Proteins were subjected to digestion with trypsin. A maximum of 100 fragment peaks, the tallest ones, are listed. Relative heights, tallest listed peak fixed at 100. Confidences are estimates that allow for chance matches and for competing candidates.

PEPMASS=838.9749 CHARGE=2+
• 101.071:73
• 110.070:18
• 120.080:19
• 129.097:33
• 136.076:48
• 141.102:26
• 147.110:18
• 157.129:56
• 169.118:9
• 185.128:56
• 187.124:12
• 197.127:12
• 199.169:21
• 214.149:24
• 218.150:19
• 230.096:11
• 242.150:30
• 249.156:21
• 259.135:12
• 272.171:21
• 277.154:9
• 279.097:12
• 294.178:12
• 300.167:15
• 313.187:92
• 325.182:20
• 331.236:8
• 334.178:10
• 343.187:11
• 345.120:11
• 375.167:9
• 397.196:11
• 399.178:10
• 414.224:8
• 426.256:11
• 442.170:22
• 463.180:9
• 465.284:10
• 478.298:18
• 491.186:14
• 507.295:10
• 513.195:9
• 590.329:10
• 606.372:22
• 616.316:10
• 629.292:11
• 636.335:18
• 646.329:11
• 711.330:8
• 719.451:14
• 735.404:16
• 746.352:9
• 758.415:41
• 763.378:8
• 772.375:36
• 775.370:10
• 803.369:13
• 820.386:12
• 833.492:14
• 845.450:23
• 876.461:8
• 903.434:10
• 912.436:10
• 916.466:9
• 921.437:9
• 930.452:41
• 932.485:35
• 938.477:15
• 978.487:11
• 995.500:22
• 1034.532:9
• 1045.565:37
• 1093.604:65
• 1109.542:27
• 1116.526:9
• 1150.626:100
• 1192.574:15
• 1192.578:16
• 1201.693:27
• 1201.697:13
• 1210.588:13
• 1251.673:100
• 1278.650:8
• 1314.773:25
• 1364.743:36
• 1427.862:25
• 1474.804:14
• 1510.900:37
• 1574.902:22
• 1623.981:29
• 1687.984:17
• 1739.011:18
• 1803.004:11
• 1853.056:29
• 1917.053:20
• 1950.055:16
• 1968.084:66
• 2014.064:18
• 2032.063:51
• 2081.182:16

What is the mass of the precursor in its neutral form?
In daltons, 1675.935, from (m/z − 1.00728) × 2.

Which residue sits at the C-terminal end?
The residue is lysine (K).

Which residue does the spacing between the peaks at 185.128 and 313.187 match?
The observed gap, 128.059, agrees with the residue mass of glutamine (Q), 128.059.

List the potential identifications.
ALQITGPYNIQFIAK
Certainty: near certain, 99%

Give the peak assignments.
101.071 [imm Q] | 120.080 [imm F] | 136.076 [imm Y] | 185.128 [b2] | 218.150 [y2] | 313.187 [b3] | 331.236 [y3] | 375.167 [int PYN] | 478.298 [y4] | 719.451 [y6] | 763.378 [int PYNIQF] | 833.492 [y7] | 1093.604 [y9] | 1150.626 [y10] | 1251.673 [y11] | 1364.743 [y12] | 1474.804 [y13-H2O]